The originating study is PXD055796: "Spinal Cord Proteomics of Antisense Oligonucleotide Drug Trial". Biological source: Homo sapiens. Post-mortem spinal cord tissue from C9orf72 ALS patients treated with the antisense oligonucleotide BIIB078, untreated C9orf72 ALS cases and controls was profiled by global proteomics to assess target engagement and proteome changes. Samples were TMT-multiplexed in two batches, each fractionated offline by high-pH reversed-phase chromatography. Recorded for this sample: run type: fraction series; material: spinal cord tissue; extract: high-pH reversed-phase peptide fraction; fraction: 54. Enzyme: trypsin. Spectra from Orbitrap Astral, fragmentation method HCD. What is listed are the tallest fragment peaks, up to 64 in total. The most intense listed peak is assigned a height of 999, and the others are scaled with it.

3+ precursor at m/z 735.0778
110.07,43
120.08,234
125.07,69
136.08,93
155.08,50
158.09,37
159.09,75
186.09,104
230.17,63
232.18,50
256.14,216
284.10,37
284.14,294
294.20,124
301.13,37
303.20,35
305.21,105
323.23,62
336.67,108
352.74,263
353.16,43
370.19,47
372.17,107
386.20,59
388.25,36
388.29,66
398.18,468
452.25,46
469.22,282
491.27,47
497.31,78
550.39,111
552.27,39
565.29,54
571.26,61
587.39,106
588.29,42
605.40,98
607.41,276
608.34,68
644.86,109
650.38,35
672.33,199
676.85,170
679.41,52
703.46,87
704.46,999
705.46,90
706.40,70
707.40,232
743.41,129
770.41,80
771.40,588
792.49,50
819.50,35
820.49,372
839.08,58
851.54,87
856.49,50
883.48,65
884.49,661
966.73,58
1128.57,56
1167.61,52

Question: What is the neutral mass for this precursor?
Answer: It comes to 2202.212 Da, via (m/z − 1.00728) × 3.

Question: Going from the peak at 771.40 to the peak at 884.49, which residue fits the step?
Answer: Gap of 113.09 observed, consistent with residue mass 113.08 for leucine or isoleucine (L/I).

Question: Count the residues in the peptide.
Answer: It has 14 residues.

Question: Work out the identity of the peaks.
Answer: {"704.46": "y4", "884.49": "b5", "771.40": "b4", "398.18": "int. PWN", "820.49": "b5-CH4SO", "284.14": "int. PW", "469.22": "int. PWNA", "607.41": "y3", "352.74": "y4²⁺", "120.08": "imm. F", "707.40": "b4-CH4SO", "256.14": "int. PW-CO", "672.33": "b3", "743.41": "a4", "550.39": "y2", "372.17": "int. WNA", "587.39": "int. PGK(tmtpro)", "305.21": "tag ion", "186.09": "int. NA", "136.08": "imm. Y", "851.54": "y5", "159.09": "imm. W", "608.34": "b3-CH4SO", "1167.61": "b7", "155.08": "int. PG", "856.49": "a5", "452.25": "b1", "301.13": "int. WN", "158.09": "int. NA-CO"}

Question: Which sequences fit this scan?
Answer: (tmtpro)-M(ox)YGVLPWNAFPGK(tmtpro)V (secure)